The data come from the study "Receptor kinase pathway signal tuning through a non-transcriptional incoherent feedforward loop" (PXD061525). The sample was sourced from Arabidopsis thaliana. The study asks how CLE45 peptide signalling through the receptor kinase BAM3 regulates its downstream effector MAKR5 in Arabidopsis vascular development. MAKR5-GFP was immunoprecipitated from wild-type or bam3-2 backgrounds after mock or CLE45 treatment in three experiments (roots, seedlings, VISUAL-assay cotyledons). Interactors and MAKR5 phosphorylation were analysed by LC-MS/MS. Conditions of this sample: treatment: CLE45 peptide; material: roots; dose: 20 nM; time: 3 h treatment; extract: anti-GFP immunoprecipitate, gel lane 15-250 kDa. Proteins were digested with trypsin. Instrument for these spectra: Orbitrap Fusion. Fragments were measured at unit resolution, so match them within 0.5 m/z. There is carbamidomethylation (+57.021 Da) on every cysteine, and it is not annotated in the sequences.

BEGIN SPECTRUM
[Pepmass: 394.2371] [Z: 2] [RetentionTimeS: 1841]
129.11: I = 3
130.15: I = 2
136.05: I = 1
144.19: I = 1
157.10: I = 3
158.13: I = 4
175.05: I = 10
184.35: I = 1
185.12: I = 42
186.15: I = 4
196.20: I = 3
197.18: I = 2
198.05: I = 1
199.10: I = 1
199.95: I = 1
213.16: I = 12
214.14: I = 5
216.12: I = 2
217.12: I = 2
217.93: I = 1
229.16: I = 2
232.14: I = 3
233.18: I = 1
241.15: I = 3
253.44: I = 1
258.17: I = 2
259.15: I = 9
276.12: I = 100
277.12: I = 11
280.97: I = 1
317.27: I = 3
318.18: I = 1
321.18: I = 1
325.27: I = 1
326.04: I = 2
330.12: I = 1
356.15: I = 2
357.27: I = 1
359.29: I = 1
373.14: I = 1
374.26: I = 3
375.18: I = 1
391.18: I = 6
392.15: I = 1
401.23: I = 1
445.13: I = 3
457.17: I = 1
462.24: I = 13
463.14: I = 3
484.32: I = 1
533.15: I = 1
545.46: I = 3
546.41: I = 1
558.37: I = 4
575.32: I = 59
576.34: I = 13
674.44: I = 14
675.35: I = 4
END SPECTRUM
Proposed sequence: IVIADTR (prob. 99%)
Molecular formula: C34H62N10O11
Calculated monoisotopic mass: 786.4600 Da
Matched intensity: 80%
Bond coverage: 6 of 6
Stretches of unproven order: none
Identified fragments: 157.10 (y1-H2O); 158.13 (y1-NH3); 175.05 (y1); 185.12 (a2); 213.16 (b2); 258.17 (y2-H2O); 259.15 (y2-NH3); 276.12 (y2); 374.26 (y3-NH3); 375.18 (y3-NH3 isotope); 391.18 (y3); 392.15 (y3 isotope); 445.13 (y4-NH3); 462.24 (y4); 463.14 (y4 isotope); 558.37 (y5-NH3); 575.32 (y5); 576.34 (y5 isotope); 674.44 (y6); 675.35 (y6 isotope)